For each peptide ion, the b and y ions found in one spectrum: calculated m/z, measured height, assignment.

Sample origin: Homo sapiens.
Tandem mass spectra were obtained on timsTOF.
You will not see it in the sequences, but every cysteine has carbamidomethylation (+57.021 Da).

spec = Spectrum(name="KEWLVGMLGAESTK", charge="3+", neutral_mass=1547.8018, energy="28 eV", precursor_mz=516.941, peaks={248.160: (41, "y2+"), 258.145: (20, "b2+"), 335.193: (39, "y3+"), 444.224: (41, "b3+"), 447.223: (28, "y9++"), 464.235: (32, "y4+"), 479.265: (27, "b8++"), 535.272: (18, "y5+"), 557.308: (9, "b4+"), 592.294: (100, "y6+"), 646.339: (28, "y12++"), 656.377: (19, "b5+"), 705.378: (92, "y7+"), 713.398: (58, "b6+"), 844.439: (18, "b7+"), 893.440: (9, "y9+"), 1014.544: (15, "b9+")})

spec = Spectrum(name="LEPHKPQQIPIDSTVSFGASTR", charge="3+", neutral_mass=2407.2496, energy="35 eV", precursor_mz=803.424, peaks={243.134: (36, "b2+"), 319.666: (68, "y6++"), 363.199: (39, "y3+"), 412.717: (45, "y8++"), 415.730: (42, "b7++"), 434.236: (28, "y4+"), 463.241: (34, "y9++"), 477.246: (36, "b4+"), 479.759: (64, "b8++"), 491.257: (83, "y5+"), 536.301: (100, "b9++"), 584.827: (35, "b10++"), 605.341: (33, "b5+"), 638.326: (32, "y6+"), 641.369: (33, "b11++"), 669.338: (72, "y13++"), 698.883: (39, "b12++"), 725.358: (78, "y7+"), 725.880: (16, "y14++"), 742.399: (40, "b13++"), 789.910: (29, "y15++"), 792.923: (31, "b14++"), 824.426: (44, "y8+"), 830.452: (46, "b7+"), 842.457: (17, "b15++"), 885.973: (30, "b16++"), 902.465: (21, "y17++"), 925.474: (27, "y9+"), 958.510: (29, "b8+"), 959.507: (12, "b17++"), 966.513: (44, "y18++"), 988.018: (35, "b18++"), 1012.506: (33, "y10+"), 1071.595: (22, "b9+"), 1083.569: (21, "y20++"), 1127.533: (28, "y11+"), 1240.617: (20, "y12+"), 1337.670: (19, "y13+")})

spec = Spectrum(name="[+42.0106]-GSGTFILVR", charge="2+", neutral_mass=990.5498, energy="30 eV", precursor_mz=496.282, peaks={345.140: (98, "b4+"), 387.271: (83, "y3+"), 500.355: (83, "y4+"), 647.424: (100, "y5+"), 748.472: (61, "y6+")})

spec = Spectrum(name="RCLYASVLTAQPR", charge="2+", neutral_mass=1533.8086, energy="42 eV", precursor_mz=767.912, peaks={272.172: (100, "y2+"), 430.223: (55, "b3+"), 471.267: (62, "y4+"), 572.315: (47, "y5+"), 593.286: (55, "b4+"), 664.324: (49, "b5+"), 685.399: (60, "y6+"), 751.356: (66, "b6+"), 784.468: (33, "y7+"), 850.424: (44, "b7+"), 871.500: (77, "y8+"), 942.537: (65, "y9+"), 963.508: (42, "b8+"), 1064.556: (38, "b9+"), 1105.600: (43, "y10+"), 1135.593: (77, "b10+"), 1218.684: (65, "y11+"), 1263.651: (22, "b11+"), 1378.715: (32, "y12+")})

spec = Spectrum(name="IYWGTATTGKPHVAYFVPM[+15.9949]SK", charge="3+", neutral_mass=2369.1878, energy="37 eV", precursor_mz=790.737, peaks={277.155: (59, "b2+"), 463.234: (68, "b3+"), 478.233: (100, "y4+"), 520.255: (30, "b4+"), 577.301: (30, "y5+"), 621.303: (41, "b5+"), 646.329: (76, "y11++"), 692.340: (29, "b6+"), 706.870: (79, "b13++"), 724.370: (52, "y6+"), 789.411: (31, "y14++"), 839.935: (64, "y15++"), 875.453: (28, "y16++"), 887.433: (40, "y7+"), 894.436: (20, "b8+"), 951.457: (26, "b9+"), 954.488: (61, "y18++"), 958.470: (36, "y8+"), 1047.527: (98, "y19++"), 1057.539: (34, "y9+"), 1129.059: (44, "y20++"), 1291.650: (34, "y11+")})

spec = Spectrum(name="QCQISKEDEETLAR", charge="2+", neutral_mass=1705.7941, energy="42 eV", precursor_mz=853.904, peaks={289.096: (100, "b2+"), 359.240: (83, "y3+"), 417.155: (40, "b3+"), 460.288: (70, "y4+"), 530.239: (65, "b4+"), 589.330: (73, "y5+"), 718.373: (44, "y6+"), 833.400: (47, "y7+"), 874.409: (54, "b7+"), 962.443: (81, "y8+"), 1090.537: (54, "y9+"), 1177.570: (69, "y10+"), 1290.654: (38, "y11+")})

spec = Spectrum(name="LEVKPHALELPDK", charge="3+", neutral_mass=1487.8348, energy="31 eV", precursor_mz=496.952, peaks={262.140: (75, "y2+"), 359.193: (63, "y3+"), 470.297: (67, "b4+"), 472.277: (28, "y4+"), 510.280: (100, "y9++"), 565.832: (63, "b10++"), 574.327: (59, "y10++"), 601.319: (45, "y5+"), 704.409: (18, "b6+"), 775.446: (57, "b7+"), 785.440: (68, "y7+"), 922.499: (35, "y8+"), 1019.552: (24, "y9+")})

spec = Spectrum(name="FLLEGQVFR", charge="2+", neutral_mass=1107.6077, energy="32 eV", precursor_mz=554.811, peaks={261.160: (41, "b2+"), 322.187: (37, "y2+"), 421.256: (40, "y3+"), 549.314: (33, "y4+"), 606.336: (100, "y5+"), 688.366: (54, "b6+"), 735.378: (58, "y6+"), 848.462: (56, "y7+"), 934.503: (35, "b8+"), 961.547: (31, "y8+")})